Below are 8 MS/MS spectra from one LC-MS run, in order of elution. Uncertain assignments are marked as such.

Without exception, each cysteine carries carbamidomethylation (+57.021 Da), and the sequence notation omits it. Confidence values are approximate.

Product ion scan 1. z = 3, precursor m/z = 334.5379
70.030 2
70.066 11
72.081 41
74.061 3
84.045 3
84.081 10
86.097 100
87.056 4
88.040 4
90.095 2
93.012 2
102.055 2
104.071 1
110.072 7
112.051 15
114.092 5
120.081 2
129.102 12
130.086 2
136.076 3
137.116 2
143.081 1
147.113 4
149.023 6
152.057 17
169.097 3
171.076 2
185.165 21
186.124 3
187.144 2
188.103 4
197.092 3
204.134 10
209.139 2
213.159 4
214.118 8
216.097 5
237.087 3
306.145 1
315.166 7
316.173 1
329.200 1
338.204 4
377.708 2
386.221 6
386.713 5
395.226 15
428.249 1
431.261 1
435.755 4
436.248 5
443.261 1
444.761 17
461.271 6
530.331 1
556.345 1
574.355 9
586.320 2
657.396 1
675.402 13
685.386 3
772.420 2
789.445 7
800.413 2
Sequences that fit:
1. LVNTLKEGK | 99%
Monoisotopic mass: 1000.5917 Da | Share of listed intensity explained: 76% | Source protein: Tyrosine-protein kinase JAK1 (JAK1, P23458) | Measured neutral mass: 1000.592 Da
Identified fragments:
86.10  immonium L/I
72.08  immonium V
185.17  a2
444.76  y8++
395.23  y7++
675.40  y6
129.10  y1-H2O
204.13  y2
84.08  immonium K-NH3
574.36  y5
214.12  int VN
789.45  y7
315.17  y3-H2O
461.27  y4
386.22  y7-H2O++
436.25  y8-NH3++
216.10  int NT
386.71  y7-NH3++
188.10  int NT-CO
435.76  y8-H2O++
147.11  y1
213.16  b2
87.06  immonium N
338.20  y6++
186.12  y2-H2O
74.06  y1++
84.05  immonium E-H2O
772.42  y7-NH3
130.09  y1-NH3
102.06  immonium E
428.25  b4
657.40  y6-H2O
443.26  y4-H2O
556.35  y5-H2O
329.20  y6-H2O++

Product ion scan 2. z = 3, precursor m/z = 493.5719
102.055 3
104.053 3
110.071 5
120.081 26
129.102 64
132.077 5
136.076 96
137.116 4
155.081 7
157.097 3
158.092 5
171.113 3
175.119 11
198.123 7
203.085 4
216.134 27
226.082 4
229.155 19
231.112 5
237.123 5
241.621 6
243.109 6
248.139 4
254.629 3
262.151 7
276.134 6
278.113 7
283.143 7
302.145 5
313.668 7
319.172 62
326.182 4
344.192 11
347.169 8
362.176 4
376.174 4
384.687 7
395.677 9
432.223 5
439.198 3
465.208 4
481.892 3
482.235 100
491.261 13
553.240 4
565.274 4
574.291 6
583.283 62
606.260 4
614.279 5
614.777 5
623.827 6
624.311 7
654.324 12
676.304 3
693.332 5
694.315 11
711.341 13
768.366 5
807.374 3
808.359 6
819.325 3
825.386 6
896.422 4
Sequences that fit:
1. SKQFYNQTYGSR | 99%
Monoisotopic mass: 1477.6950 Da | Share of listed intensity explained: 74% | Source protein: OTU domain-containing protein 4 (OTUD4, Q01804) | Measured neutral mass: 1477.694 Da
Identified fragments:
482.24  y4
136.08  immonium Y
583.28  y5
319.17  y3
216.13  b2
120.08  immonium F
711.34  y6
491.26  b4
654.32  b5
175.12  y1
344.19  b3
694.32  y6-NH3
347.17  y6-H2O++
384.69  b6++
198.12  b2-H2O
283.14  y5-H2O++
262.15  y2
278.11  int YN
241.62  y4++
276.13  int QF
243.11  int NQ
808.36  y7-NH3
825.39  y7
693.33  y6-H2O
768.37  b6
158.09  y1-NH3
302.15  y3-NH3
326.18  b3-H2O
248.14  int QF-CO
565.27  y5-H2O
465.21  y4-NH3
553.24  int QFYN
896.42  b7
376.17  b6-NH3++
807.37  y7-H2O
439.20  int QFY

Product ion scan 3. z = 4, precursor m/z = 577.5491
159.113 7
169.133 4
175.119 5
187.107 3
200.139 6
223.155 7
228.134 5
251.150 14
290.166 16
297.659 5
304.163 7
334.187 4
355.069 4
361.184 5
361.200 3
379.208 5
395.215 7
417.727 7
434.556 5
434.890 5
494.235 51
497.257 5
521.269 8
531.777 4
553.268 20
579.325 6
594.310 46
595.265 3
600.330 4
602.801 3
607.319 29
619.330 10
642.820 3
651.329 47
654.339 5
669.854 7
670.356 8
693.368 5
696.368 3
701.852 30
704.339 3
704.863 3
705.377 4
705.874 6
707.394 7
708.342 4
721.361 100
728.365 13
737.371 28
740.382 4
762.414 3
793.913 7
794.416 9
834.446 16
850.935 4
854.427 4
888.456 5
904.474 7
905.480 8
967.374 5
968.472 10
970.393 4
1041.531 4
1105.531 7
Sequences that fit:
1. HLQDINIATPVHNM(+15.99)LPGHQR | 99%
Monoisotopic mass: 2306.1702 Da | Share of listed intensity explained: 88% | Source protein: Rho guanine nucleotide exchange factor 10 (ARHGEF10, O15013) | Measured neutral mass: 2306.167 Da
Identified fragments:
721.36  b6
494.24  b4
651.33  y11++
594.31  y5
701.85  y12++
607.32  b5
737.37  y13++
553.27  y9++
834.45  b7
251.15  b2
728.37  y13-H2O++
968.47  y8
619.33  y11-CH4SO++
794.42  y14++ isotope
670.36  b12++
905.48  b8
521.27  y9-CH4SO++
1105.53  y9
417.73  b7++
904.47  y8-CH4SO
707.39  y6
223.16  a2
304.16  b5++
793.91  y14++
669.85  y12-CH4SO++
579.33  a5
200.14  int IN-CO
705.87  y13-CH4SO++ isotope
228.13  int IN
888.46  b8-NH3
434.89  y11+++ isotope
175.12  y1
434.56  y11+++
497.26  y4
379.21  b3
693.37  a6
361.18  b6++
297.66  y5++
1041.53  y9-CH4SO
705.38  y13-CH4SO++
854.43  y7
850.94  y15++
334.19  int PVH
602.80  y10++
642.82  y11-NH3++
595.27  int PVHNM(+15.99)
704.34  b6-NH3
361.20  b3-H2O

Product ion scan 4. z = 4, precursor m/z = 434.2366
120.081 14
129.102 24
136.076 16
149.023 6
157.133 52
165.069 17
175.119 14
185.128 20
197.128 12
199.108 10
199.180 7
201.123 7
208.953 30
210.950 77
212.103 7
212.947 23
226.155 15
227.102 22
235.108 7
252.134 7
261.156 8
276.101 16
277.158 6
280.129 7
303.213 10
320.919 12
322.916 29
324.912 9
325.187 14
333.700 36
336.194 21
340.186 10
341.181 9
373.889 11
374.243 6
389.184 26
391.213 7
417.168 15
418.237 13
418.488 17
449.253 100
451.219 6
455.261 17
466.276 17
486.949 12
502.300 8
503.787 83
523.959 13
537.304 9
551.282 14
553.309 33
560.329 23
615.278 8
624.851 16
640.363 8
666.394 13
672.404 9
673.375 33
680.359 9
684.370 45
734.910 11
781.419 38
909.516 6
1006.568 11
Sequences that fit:
1. M(+15.99)QLPELPKDISYKR | 99%
Monoisotopic mass: 1732.9182 Da | Share of listed intensity explained: 59% | Source protein: Tyrosine-protein kinase JAK1 (JAK1, P23458) | Measured neutral mass: 1732.917 Da
Identified fragments:
449.25  y11+++
503.79  y8++
781.42  y6
333.70  y5++
673.38  y11++
553.31  y4
389.18  b3
560.33  y9++
227.10  int PE
336.19  y8+++
418.49  precursor-CH4SO++++ isotope
455.26  y7++
466.28  y3
624.85  y10++
136.08  immonium Y
276.10  b2
226.16  int PK
551.28  b5-CH4SO
175.12  y1
325.19  y5-NH3++
418.24  precursor-CH4SO++++
666.39  y5
486.95  y12+++
373.89  y9+++
1006.57  y8
340.19  int LPE
303.21  y2
199.11  int PE-CO
680.36  int PELPKD
341.18  int PKD
615.28  b5
201.12  int IS
391.21  y6++
212.10  b2-CH4SO
909.52  y7
277.16  y4++

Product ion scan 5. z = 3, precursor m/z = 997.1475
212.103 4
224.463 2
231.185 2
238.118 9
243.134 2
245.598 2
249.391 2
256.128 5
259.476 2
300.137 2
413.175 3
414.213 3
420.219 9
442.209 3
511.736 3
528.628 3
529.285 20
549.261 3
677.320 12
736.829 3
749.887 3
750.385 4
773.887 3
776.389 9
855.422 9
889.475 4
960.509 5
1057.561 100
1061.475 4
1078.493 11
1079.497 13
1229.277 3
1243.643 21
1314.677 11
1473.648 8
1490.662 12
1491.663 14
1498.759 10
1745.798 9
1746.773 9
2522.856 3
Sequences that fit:
1. IGPGSGFSNFNPNSNPSAWPALVQEGTSR via the M+1 peak | 90%
Monoisotopic mass: 2987.4162 Da | Share of listed intensity explained: 85% | Source protein: Trinucleotide repeat-containing gene 6B protein (TNRC6B, Q9UPQ9) | Measured neutral mass: 2988.421 Da (M+1 peak)
Identified fragments:
1057.56  y10
1243.64  y11
529.29  y10++
1491.66  b15 isotope
1079.50  b11 isotope
1490.66  b15
677.32  y6
1078.49  b11
1314.68  y12
1498.76  y14
238.12  int PSA-H2O
420.22  y4
776.39  y7
1745.80  b18
1473.65  b15-NH3
960.51  y9
256.13  int PSA
212.10  int NP
889.48  y8
750.39  y14++ isotope
1061.48  b11-NH3
413.18  int NPNS
749.89  y14++
549.26  y5
442.21  int PSAW

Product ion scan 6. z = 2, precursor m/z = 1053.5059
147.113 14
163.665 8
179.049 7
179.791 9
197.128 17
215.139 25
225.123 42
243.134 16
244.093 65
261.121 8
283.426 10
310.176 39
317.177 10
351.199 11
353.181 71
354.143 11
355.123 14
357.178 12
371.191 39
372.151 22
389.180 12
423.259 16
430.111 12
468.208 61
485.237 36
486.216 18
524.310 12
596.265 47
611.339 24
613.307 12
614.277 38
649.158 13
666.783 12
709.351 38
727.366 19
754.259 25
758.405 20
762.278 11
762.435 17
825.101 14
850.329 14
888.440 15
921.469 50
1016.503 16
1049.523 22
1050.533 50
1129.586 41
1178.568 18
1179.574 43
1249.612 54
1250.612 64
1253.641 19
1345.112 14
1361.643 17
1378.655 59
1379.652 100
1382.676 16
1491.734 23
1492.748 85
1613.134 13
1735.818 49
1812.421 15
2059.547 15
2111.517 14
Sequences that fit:
1. ELQDQLEAEQYFSTLYK via the M+1 peak | 90%
Monoisotopic mass: 2104.0001 Da | Share of listed intensity explained: 72% | Measured neutral mass: 2104.997 Da (M+1 peak)
Identified fragments:
1379.65  y11 isotope
1492.75  y12 isotope
353.18  b3-H2O
244.09  int QD
1250.61  y10 isotope
468.21  b4-H2O
1378.66  y11
1249.61  y10
921.47  y7
1050.53  y8 isotope
596.27  b5-H2O
1179.57  y9 isotope
225.12  b2-H2O
310.18  y2
371.19  b3
709.35  b6-H2O
614.28  b5
485.24  int LQDQ
215.14  a2
611.34  y5
1491.73  y12
1049.52  y8
372.15  int QDQ
758.41  y6
727.37  b6
1178.57  y9
486.22  b4
423.26  y3
243.13  b2
147.11  y1
524.31  y4
357.18  int LQD

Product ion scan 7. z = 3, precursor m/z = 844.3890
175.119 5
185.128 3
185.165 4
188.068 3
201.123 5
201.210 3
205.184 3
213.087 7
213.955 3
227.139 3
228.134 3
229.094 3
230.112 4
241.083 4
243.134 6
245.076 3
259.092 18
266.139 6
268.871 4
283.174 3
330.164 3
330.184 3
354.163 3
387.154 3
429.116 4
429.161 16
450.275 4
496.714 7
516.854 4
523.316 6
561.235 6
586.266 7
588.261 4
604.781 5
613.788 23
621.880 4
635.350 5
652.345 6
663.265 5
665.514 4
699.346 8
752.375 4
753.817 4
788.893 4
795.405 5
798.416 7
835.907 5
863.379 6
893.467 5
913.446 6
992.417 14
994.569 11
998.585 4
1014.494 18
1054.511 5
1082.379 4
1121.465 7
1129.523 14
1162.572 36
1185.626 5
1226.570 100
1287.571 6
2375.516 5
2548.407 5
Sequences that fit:
1. QEEFESIEEALPDTDVLYM(+15.99)TR | 99%
Monoisotopic mass: 2530.1421 Da | Share of listed intensity explained: 68% | Source protein: Multifunctional protein CAD (CAD, P27708) | Measured neutral mass: 2530.145 Da
Identified fragments:
1226.57  y10
1162.57  y10-CH4SO
613.79  y10++
259.09  int EE
1014.49  y8
429.16  int PDTD
1129.52  y9
992.42  b8
699.35  y5
1121.47  b9
586.27  y4
798.42  y6
213.09  int PD
913.45  y7
863.38  b7
243.13  int IE
1287.57  b11-H2O
663.27  b5
635.35  y5-CH4SO
201.12  int SI
604.78  y10-H2O++
175.12  y1
241.08  b2-NH3
230.11  a2
330.16  int ESI
387.15  b3
185.13  int AL

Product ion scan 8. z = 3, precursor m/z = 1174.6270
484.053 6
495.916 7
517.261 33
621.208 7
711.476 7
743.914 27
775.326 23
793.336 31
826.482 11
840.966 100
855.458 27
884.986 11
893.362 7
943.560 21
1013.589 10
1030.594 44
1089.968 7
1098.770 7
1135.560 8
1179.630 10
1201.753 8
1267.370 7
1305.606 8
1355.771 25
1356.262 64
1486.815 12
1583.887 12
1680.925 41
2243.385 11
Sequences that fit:
1. DSFSATTTPPPPSQLLLSPPPPLPQVPQLPSEGK via the M+1 peak | 60%
Measured neutral mass: 3520.859 Da (M+1 peak)
Identified fragments:
840.97  y16++
1356.26  y26++ isotope
1680.93  y16
517.26  y5
793.34  b8-H2O
743.91  y14++
855.46  y8
1355.77  y26++
1486.82  y14
1583.89  y15
1179.63  y11

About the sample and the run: The sample under study is from Homo sapiens. Digestion of the proteins employed trypsin. Which fragmentation method? HCD.